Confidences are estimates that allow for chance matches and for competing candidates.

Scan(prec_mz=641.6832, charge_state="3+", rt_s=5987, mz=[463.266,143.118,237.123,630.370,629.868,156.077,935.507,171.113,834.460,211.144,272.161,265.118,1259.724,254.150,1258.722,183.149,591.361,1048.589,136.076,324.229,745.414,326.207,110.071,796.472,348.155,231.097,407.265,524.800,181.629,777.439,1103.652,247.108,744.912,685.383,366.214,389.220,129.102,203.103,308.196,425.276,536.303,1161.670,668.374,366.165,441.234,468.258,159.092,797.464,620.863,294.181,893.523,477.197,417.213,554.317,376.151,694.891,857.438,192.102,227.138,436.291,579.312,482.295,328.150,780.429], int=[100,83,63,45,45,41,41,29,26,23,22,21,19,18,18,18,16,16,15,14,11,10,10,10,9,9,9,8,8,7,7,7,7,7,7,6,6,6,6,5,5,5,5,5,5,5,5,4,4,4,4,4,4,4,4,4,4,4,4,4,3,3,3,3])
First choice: GITYTEPLLTGWKPPLH
Chance of being right: 0.99
Mods: none
Calculated monoisotopic mass: 1922.0302 Da
Mass error: -1.3 ppm
Intensity explained: 89%
Bonds covered: 13 of 16
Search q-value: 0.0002
Peak assignments:
y4 463.27
a2 143.12
int. TY-CO 237.12
y11^2+ 13C 630.37
y11^2+ 629.87
y1 156.08
y8 935.51
b2 171.11
y7 834.46
int. PL 211.14
b3 272.16
int. TY 265.12
y11 13C 1259.72
b3-H2O 254.15
y11 1258.72
int. PL-CO 183.15
y5 591.36
y9 1048.59
imm. Y 136.08
int. PLL 324.23
y13^2+ 13C 745.41
imm. H 110.07
int. TYT-H2O 348.16
int. TE 231.10
y9^2+ 524.80
y6 777.44
int. TY-H2O 247.11
y13^2+ 744.91
y12-H2O^2+ 685.38
y3 366.21
y6^2+ 389.22
int. TE-CO 203.10
int. PPL 308.20
int. PLLT 425.28
y10 1161.67
int. PLLTGW 668.37
int. TYT 366.17
int. TEPL 441.23
y8^2+ 468.26
imm. W 159.09
y11-H2O^2+ 620.86
b4-H2O 417.21
b8-H2O 857.44
int. KPPL 436.29
int. PLLTG 482.30
int. TEP 328.15

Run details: Sample source (organism): Arabidopsis thaliana. Sample details: genotype: DCS2 overexpression (YFP tag); treatment: immunoprecipitation bait DCS2 (YFP tag). The proteins underwent trypsin digestion. The mass spectrometer used was Orbitrap Fusion, with HCD as the fragmentation method.